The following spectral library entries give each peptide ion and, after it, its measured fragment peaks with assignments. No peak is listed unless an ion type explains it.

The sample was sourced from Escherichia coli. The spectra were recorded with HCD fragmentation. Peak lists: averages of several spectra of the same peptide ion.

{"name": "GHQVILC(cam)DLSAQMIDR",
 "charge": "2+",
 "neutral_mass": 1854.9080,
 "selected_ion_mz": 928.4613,
 "x": [167.092,175.119,177.077,195.087,200.139,228.134,290.145,305.135,306.119,323.146,341.218,394.219,422.214,507.303,534.270,535.299,648.381,733.364,820.398,933.482,1048.508,1208.539,1209.527,1321.622,1434.707,1533.776,1644.806,1661.831],
 "height": [17,34,5,94,7,10,5,16,9,100,7,10,74,11,5,43,19,9,17,21,17,54,23,72,58,33,9,19],
 "ann": ["a2","y1","b2-18","b2","internal QV-28","internal QV","y2","b3-18","b3-17","b3","internal QVI","a4","b4","a5","y4","b5","b6","y6","y7","y8","y9","y10","y10 M+1","y11","y12","y13","y14-17","y14"]}
How sure: 0.99

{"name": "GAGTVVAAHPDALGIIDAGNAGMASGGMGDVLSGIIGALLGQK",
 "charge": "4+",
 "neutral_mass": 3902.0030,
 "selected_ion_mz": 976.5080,
 "x": [299.171,332.195,368.195,386.205,445.280,558.364,609.327,629.401,665.861,666.358,686.424,764.407,799.509,912.595,927.494,936.492,956.485,969.615,1047.524,1056.649,1160.612,1169.736,1217.635,1330.719,1440.841,1443.806,1558.826,1629.873,1686.906],
 "height": [9,44,12,8,29,17,13,22,12,12,100,17,65,15,15,30,12,56,9,76,20,44,33,38,15,21,13,11,10],
 "ann": ["internal LGQ","y3","b5-18","b5","y4","y5","b14(2+)","y6","b15(2+)","b15(2+) M+1","y7","b9","y8","y9","b21-18(2+)","b21(2+)","b22-17(2+)","y10","b12","y11","b13","y12","b14","b15","y15","b16","b17","b18","b19"]}
How sure: 0.99